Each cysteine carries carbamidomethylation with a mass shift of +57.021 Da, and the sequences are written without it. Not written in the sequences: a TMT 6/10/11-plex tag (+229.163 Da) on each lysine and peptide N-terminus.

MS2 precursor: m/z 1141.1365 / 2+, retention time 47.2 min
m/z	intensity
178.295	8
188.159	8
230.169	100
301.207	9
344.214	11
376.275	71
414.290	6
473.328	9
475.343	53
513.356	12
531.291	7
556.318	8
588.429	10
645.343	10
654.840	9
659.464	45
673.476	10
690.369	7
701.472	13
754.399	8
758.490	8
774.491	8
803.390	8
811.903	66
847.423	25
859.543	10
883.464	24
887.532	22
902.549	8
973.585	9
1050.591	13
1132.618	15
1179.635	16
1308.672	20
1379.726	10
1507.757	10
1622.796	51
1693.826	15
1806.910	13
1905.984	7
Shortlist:
- NKGEYEEAQDAIVK, 99%
Calculated monoisotopic mass: 2280.2570 Da; Precursor mass error: +0.6 ppm; Share of listed intensity explained: 87%; Cleavages seen: 13 of 13; Organism: Mus musculus
Fragment matches:
whole tag 230.169
y1 376.275
b10 2+ 811.903
y2 475.343
b10 1622.796
y4 659.464
b11 2+ 847.423
b4 887.532
b7 1308.672
b6 1179.635
b11 1693.826
parent-NH3 2+ 1132.618
b5 1050.591
b12 1806.910
b2 701.472
b1 344.214
b9 1507.757
a4 859.543
a2 673.476
b8 1379.726
y3 588.429
y7 973.585
b7 2+ 654.840
b10-NH3 2+ 803.390
b9 2+ 754.399
y6 902.549
y5 774.491
b3 758.490
b8 2+ 690.369
b13 1905.984

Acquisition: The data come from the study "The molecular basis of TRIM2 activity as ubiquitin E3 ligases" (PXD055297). The study covers Homo sapiens and Mus musculus. Recorded for this sample: method: TMT isobaric labelling, high pH reversed-phase fractionation, nanoLC-MS/MS DDA; fraction: fraction 10. enzyme=trypsin. Ion dissociation was performed by HCD.